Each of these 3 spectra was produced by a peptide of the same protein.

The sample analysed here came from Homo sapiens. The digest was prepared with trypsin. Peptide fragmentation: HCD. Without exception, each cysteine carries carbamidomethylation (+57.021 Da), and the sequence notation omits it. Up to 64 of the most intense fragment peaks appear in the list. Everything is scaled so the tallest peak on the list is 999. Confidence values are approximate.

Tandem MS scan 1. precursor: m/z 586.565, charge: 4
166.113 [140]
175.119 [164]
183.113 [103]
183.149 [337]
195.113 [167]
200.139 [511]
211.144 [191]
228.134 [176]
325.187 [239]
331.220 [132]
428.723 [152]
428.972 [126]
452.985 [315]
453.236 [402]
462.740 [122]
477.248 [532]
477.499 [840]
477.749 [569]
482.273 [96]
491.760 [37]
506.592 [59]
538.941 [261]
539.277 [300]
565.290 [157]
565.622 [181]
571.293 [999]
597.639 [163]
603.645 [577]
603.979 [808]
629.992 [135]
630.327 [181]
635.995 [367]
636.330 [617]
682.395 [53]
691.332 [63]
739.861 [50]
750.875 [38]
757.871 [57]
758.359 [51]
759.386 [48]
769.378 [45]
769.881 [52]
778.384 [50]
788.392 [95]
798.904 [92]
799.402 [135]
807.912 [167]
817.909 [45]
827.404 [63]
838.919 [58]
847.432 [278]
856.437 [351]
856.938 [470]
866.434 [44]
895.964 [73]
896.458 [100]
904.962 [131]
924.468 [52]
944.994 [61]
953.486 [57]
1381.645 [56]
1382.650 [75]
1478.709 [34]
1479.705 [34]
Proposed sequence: NLPLPPPPPPR[+14.0157]GGDLMAYDRR
Reliability: near certain, 99%
Also possible: none found
Ion assignments: 175.12: y_1+ | 331.22: y_2+ | 166.11: y_2++ | 924.47: y_7+ | 462.74: y_7++ | 759.39: y_13++ | 506.59: y_13+++ | 807.91: y_14++ | 538.94: y_14+++ | 856.44: y_15++ | 571.29: y_15+++ | 904.96: y_16++ | 603.65: y_16+++ | 953.49: y_17++ | 636.00: y_17+++ | 228.13: b_2+ | 325.19: b_3+ | 750.88: y_13-NH3++ | 798.90: y_14-H2O++ | 799.40: y_14-NH3++ | 847.43: y_15-H2O++ | 895.96: y_16-H2O++ | 896.46: y_16-NH3++ | 200.14: a_2+ | 183.15: int. LP-CO | 195.11: int. PP | 211.14: int. LP | 539.28: y_14+++ isotope | 603.98: y_16+++ isotope | 636.33: y_17+++ isotope | 856.94: y_15++ isotope

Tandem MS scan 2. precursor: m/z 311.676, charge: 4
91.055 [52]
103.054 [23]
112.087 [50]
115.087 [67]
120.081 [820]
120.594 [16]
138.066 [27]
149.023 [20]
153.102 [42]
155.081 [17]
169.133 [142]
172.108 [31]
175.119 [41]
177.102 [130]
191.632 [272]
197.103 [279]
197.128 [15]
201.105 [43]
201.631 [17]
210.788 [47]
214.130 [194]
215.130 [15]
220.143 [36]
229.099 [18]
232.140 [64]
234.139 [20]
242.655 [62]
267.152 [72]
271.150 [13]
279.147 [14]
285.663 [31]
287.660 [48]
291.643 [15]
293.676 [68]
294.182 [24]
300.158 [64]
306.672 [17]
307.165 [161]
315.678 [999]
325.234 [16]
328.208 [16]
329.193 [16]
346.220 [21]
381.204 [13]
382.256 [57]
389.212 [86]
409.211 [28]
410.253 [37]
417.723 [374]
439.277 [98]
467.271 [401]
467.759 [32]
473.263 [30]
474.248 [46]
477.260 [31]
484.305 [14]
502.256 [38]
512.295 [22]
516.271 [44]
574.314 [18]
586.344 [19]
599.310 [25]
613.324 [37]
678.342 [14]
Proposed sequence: GRPVGFPMR[+14.0157]GR
Reliability: near certain, 99%
Also possible: none found
Ion assignments: 175.12: y_1+ | 232.14: y_2+ | 201.63: y_3++ | 267.15: y_4++ | 315.68: y_5++ | 210.79: y_5+++ | 389.21: y_6++ | 417.72: y_7++ | 214.13: b_2+ | 410.25: b_4+ | 467.27: b_5+ | 234.14: b_5++ | 516.27: y_4-NH3+ | 613.32: y_5-NH3+ | 307.17: y_5-NH3++ | 409.21: y_7-NH3++ | 197.10: b_2-NH3+ | 382.26: a_4+ | 439.28: a_5+ | 169.13: int. PV-CO | 197.13: int. PV | 201.11: int. PM-CO | 229.10: int. PM | 112.09: imm. R-NH3 | 120.08: imm. F

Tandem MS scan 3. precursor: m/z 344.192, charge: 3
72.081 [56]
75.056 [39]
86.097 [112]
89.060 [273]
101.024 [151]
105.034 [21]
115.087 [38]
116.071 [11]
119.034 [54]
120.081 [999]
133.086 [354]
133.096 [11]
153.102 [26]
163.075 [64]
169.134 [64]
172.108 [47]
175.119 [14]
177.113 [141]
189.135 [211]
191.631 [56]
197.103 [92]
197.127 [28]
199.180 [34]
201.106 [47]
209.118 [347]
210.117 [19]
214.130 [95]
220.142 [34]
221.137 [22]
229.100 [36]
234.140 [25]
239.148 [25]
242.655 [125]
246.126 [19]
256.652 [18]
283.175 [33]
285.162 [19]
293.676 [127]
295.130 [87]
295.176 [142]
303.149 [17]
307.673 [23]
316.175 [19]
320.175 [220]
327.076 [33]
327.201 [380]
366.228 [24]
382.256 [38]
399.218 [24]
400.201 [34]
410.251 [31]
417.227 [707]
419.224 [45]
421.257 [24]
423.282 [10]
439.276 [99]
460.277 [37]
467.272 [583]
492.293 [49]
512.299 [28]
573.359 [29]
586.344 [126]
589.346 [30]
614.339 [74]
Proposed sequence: GRPVGFPMR[+14.0157]
Reliability: near certain, 99%
Also possible: none found
Ion assignments: 189.14: y_1+ | 320.18: y_2+ | 417.23: y_3+ | 209.12: y_3++ | 214.13: b_2+ | 410.25: b_4+ | 467.27: b_5+ | 234.14: b_5++ | 614.34: b_6+ | 307.67: b_6++ | 172.11: y_1-NH3+ | 303.15: y_2-NH3+ | 399.22: y_3-H2O+ | 400.20: y_3-NH3+ | 197.10: b_2-NH3+ | 382.26: a_4+ | 439.28: a_5+ | 586.34: a_6+ | 169.13: int. PV-CO | 197.13: int. PV | 201.11: int. PM-CO | 229.10: int. PM | 72.08: imm. V | 120.08: imm. F

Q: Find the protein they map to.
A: Heterogeneous nuclear ribonucleoprotein K (HNRNPK, P61978).

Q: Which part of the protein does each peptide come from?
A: GRPVGFPMR (248-256), GRPVGFPMRGR (248-258), NLPLPPPPPPRGGDLMAYDRR (306-326).

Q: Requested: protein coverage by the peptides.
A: 32 of 463 residues, which is 7%.